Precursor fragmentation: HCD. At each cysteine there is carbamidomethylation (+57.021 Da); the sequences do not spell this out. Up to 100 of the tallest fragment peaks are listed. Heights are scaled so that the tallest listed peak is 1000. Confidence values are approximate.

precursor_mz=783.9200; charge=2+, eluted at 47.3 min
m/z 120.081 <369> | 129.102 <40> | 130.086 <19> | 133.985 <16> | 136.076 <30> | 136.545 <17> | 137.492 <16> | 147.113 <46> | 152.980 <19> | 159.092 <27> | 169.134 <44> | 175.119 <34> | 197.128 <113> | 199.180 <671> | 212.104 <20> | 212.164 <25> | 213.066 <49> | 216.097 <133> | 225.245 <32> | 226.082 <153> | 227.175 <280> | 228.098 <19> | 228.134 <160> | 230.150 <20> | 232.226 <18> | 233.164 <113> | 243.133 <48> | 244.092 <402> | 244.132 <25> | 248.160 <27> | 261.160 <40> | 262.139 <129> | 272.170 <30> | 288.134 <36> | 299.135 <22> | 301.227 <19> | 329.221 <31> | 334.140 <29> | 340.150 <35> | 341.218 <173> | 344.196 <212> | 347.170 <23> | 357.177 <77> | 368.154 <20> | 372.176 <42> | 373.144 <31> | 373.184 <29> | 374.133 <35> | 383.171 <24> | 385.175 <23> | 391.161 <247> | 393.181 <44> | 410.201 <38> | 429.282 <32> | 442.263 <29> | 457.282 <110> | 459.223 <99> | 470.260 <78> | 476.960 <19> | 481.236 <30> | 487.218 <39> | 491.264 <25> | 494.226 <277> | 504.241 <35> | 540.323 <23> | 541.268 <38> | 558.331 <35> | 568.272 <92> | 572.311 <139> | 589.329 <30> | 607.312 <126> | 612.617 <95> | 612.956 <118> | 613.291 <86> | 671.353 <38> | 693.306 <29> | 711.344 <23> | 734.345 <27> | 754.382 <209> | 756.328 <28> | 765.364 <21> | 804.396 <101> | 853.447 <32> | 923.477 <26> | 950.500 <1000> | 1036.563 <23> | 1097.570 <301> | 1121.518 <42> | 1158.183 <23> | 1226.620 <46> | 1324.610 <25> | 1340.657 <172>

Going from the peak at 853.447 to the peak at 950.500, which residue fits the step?
Difference 97.053, in line with proline (P) (residue mass 97.053).

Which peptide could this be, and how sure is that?
LLNEFPVFITMDK [0.90]

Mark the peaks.
immonium F = 120.081, y1-H2O = 129.102, y1-NH3 = 130.086, y1 = 147.113, int. PV-CO = 169.134, int. PV = 197.128, a2 = 199.180, int. NE-CO = 216.097, int. NE-H2O = 226.082, b2 = 227.175, int. LN = 228.134, int. FI-CO = 233.164, int. NE = 244.092, y2-H2O = 244.132, int. FI = 261.160, y2 = 262.139, b3 = 341.218, int. FPV = 344.196, int. LNE = 357.177, int. NEF = 391.161, y3 = 393.181, a4 = 442.263, int. PVFI = 457.282, b4 = 470.260, int. FPVF = 491.264, y4 = 494.226, int. LNEF = 504.241, int. PVFIT = 558.331, y5 = 607.312, y6 = 754.382, y7 = 853.447, y8 = 950.500, y9 = 1097.570, y10 = 1226.620, y11 = 1340.657

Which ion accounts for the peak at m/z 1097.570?
Identity of m/z 1097.570: y9 - the last 9 residues (FPVFITMDK), charge 1+.

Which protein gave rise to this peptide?
Contactin-1 (CNTN1, Q12860), residues 173 to 185.

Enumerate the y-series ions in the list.
y1, y2, y3, y4, y5, y6, y7, y8, y9, y10 and y11.

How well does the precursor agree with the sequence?
Referenced to the computed m/z of 783.9155, the error is +5.8 ppm.